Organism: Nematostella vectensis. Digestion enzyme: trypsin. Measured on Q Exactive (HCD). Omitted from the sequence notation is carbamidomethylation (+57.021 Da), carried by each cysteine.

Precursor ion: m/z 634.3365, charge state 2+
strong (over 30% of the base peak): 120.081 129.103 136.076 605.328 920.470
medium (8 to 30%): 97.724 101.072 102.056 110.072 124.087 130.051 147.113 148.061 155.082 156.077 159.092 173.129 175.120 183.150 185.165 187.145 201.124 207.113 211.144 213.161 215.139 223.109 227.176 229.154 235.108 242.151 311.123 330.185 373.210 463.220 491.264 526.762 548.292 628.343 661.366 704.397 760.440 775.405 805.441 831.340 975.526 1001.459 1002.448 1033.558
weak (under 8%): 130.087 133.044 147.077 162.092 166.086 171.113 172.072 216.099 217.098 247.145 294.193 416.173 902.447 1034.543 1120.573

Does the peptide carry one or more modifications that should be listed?
None.

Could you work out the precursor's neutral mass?
Taking the proton mass 1.00728 off the m/z and then multiplying by 2 gives 1266.658 Da.

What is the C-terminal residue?
It is lysine (K).

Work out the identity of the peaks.
imm F at 120.081 | y1-H2O at 129.103 | y1-NH3 at 130.087 | y1 at 147.113 | a2 at 207.113 | b2-H2O at 217.098 | b2 at 235.108 | b3-H2O at 330.185 | b4 at 463.220 | y7 at 605.328 | y8 at 704.397 | y9 at 805.441 | y10 at 920.470 | y11 at 1033.558

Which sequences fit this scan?
FSLDTVGSGGSIK
ID confidence: very high
Could also be: n/a

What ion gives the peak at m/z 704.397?
m/z 704.397 is due to y8, that is, the last 8 residues (VGSGGSIK), charge 1+.

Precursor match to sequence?
The calculated m/z comes out at 634.3301, for an error of +10.1 ppm.

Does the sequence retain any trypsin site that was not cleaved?
It has none.

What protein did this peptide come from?
Tudor domain-containing protein (NEMVEDRAFT_v1g246510, A7SP53), residues 2658 to 2670 (other genes whose proteins hold it: 1).